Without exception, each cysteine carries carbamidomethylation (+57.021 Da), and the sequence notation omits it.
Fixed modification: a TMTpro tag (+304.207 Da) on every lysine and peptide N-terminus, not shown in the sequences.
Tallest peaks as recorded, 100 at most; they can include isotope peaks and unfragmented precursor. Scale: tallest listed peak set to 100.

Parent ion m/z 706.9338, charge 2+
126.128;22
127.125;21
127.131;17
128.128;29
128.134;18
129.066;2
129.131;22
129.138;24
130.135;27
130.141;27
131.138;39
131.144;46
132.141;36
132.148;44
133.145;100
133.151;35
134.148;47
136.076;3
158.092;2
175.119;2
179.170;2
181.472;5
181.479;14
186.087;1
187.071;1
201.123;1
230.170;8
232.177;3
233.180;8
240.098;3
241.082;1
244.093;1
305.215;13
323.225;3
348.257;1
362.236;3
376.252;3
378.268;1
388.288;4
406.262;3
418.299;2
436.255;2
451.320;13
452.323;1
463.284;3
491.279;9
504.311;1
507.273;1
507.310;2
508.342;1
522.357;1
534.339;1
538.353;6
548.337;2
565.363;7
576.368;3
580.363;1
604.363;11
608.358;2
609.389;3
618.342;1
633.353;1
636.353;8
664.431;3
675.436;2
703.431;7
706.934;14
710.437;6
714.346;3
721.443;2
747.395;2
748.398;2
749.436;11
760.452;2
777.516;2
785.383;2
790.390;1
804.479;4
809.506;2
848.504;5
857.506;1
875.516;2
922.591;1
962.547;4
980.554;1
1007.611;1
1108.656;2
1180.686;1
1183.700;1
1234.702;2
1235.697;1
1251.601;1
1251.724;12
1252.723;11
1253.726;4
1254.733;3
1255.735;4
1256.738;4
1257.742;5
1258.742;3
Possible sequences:
- GELVTASK [99%]
Modifications: only the fixed ones | Calculated monoisotopic mass: 1411.8532 Da | Precursor mass error: -0.1 ppm | Share of listed intensity explained: 77% | Bond coverage: 7 of 7 | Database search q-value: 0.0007 | Observed mass: 1411.853 Da
Marked peaks: 126.128 [reporter ion], 127.125 [reporter ion], 127.131 [reporter ion], 128.128 [reporter ion], 128.134 [reporter ion], 129.131 [reporter ion], 129.138 [reporter ion], 130.135 [reporter ion], 130.141 [reporter ion], 131.138 [reporter ion], 131.144 [reporter ion], 132.141 [reporter ion], 132.148 [reporter ion], 133.145 [reporter ion], 133.151 [reporter ion], 134.148 [reporter ion], 305.215 [whole tag], 362.236 [b1], 451.320 [y1], 452.323 [y1 isotope], 463.284 [a2], 491.279 [b2], 538.353 [y2], 576.368 [a3], 604.363 [b3], 609.389 [y3], 675.436 [a4], 703.431 [b4], 706.934 [prec²⁺], 710.437 [y4], 804.479 [b5], 809.506 [y5], 857.506 [b6-H2O], 875.516 [b6], 922.591 [y6], 962.547 [b7]

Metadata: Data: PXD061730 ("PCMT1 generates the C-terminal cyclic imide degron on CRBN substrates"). Species in the dataset: Homo sapiens and Mus musculus. The study tests whether the enzyme PCMT1 forms the C-terminal cyclic imide degron recognised by cereblon (CRBN), and how PCMT1 and CRBN regulate substrates such as GLUL and PPA1. The deposited runs are high-pH fractions of one TMT-multiplexed proteome of hippocampus from wild-type and Crbn knockout mice, with 4 mice per genotype. Recorded for this sample: run type: fraction series; material: hippocampus; tmt channels: wild type and Crbn knockout mice (4 each); fraction: 7. The sample was digested using trypsin. Run on Orbitrap Eclipse, fragmented with HCD.